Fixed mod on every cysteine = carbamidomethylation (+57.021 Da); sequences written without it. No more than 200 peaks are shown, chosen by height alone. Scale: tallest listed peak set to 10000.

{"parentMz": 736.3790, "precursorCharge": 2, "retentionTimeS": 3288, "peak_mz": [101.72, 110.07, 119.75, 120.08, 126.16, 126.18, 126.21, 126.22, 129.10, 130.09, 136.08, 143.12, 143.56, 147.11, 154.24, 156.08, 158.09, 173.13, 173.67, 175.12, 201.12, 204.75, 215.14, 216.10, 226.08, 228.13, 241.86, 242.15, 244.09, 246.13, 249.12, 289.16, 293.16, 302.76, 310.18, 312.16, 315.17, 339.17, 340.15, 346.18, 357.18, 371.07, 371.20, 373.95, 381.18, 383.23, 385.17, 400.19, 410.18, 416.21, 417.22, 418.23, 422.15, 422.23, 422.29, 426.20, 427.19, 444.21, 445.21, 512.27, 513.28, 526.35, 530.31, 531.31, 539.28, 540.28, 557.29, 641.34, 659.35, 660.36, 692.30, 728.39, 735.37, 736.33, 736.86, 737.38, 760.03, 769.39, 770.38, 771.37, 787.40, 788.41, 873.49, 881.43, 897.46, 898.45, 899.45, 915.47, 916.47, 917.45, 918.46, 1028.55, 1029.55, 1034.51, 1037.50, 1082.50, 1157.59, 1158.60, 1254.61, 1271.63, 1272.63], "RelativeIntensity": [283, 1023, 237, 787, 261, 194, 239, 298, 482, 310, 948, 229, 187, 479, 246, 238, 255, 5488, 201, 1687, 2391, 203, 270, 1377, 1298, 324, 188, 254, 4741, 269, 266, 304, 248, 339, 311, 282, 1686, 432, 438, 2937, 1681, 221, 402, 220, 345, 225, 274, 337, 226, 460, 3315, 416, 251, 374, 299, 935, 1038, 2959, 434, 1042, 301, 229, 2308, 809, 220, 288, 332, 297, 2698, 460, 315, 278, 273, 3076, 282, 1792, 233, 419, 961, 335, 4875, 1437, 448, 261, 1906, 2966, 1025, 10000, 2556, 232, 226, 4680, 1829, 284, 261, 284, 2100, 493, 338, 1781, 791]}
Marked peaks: y_1 +R (175.12) | y_2 +N (289.16) | y_3 +G (346.18) | y_4 +A (417.22) | y_5 +L (530.31) | y_6 +E (659.35) | y_7 +Q (787.40) | y_8 +Q (915.47) | y_9 +I (1028.55) | y_10 +E (1157.59) | y_11 +N (1271.63) | b_2 +SL (201.12) | b_3 +N (315.17) | b_4 +E (444.21) | b_5 +I (557.29) | y_1-NH3 (158.09) | y_4-NH3 (400.19) | y_6-H2O (641.34) | y_7-H2O (769.39) | y_7-NH3 (770.38) | y_8-H2O (897.46) | y_8-NH3 (898.45) | y_11-NH3 (1254.61) | b_4-H2O (426.20) | b_4-NH3 (427.19) | b_5-H2O (539.28) | a_2 (173.13) | a_4 (416.21) | internal NE-CO (216.10) | internal NE-H2O (226.08) | internal LN (228.13) | internal IQ (242.15) | internal NE (244.09) | internal LNE-H2O (339.17) | internal LNE (357.18) | y_4 iso1 (418.23) | b_4 iso1 (445.21) | y_5 iso1 (531.31) | y_6 iso1 (660.36) | y_7 iso1 (788.41) | y_8-NH3 iso1 (899.45) | y_8 iso1 (916.47) | y_9 iso1 (1029.55) | y_10 iso1 (1158.60) | y_11 iso1 (1272.63)
Candidate: SLNEIQQELAGNR
Probability correct: 0.99
Molecular formula: C60H102N20O23
Mass error: +0.5 ppm
Intensity explained: 78%
Protein: HL01062p (nebu, Q9VU17)
Residues: 517-529
Taxon: Drosophila melanogaster
Measured neutral mass: 1470.743 Da

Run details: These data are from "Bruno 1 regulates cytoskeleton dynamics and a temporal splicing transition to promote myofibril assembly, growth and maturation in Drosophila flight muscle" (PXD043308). The sample was prepared from Drosophila melanogaster. Sample conditions: material: flight muscle. Enzymatic digestion was performed using trypsin. The measurements used Q Exactive HF as the mass spectrometer and HCD for fragmentation.